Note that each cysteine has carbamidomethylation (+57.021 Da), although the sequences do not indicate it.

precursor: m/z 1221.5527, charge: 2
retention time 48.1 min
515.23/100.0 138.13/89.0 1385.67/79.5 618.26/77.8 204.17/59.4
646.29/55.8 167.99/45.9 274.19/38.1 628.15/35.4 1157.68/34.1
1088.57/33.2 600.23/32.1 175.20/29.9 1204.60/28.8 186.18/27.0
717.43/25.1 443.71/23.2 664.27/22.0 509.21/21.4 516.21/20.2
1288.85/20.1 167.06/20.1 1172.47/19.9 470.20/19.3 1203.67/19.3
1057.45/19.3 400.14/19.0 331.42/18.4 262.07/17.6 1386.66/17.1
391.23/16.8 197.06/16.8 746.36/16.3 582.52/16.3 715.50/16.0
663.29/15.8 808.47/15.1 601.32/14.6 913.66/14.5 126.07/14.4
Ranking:
1. TCCSHPLSNPAELEESDALGVR (99%)
Modifications: only the fixed ones; Cleavages seen: 11 of 21; Source protein: Isopentenyl-diphosphate Delta-isomerase 1 (IDI1, Q13907); Protein's organism: Homo sapiens; Precursor neutral mass: 2441.091 Da; Specificity: one end was not made by the enzyme
What each peak is: 175.20 -> y(1); 262.07 -> b(2); 274.19 -> y(2); 331.42 -> y(3); 509.21 -> b(4); 515.23 -> y(5); 516.21 -> y(5) 13C; 618.26 -> a(5); 628.15 -> b(5)-H2O; 646.29 -> b(5); 717.43 -> y(7); 1057.45 -> b(9); 1088.57 -> y(10); 1288.85 -> y(12); 1385.67 -> y(13); 1386.66 -> y(13) 13C

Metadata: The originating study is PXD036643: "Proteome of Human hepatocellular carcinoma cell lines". Material from Homo sapiens was analysed. The sample: run type: fraction series; strain: HCCLM3; material: cultured cells; health: hepatocellular carcinoma; medium: DMEM with 10% fetal bovine serum; extract: whole-cell lysate tryptic peptides, high-pH reversed-phase fractionated; fraction: 3. Peptides were generated by digestion with trypsin. Mass spectrometer Q Exactive HF, fragmentation HCD. MS2 resolution: low (0.5 m/z tolerance).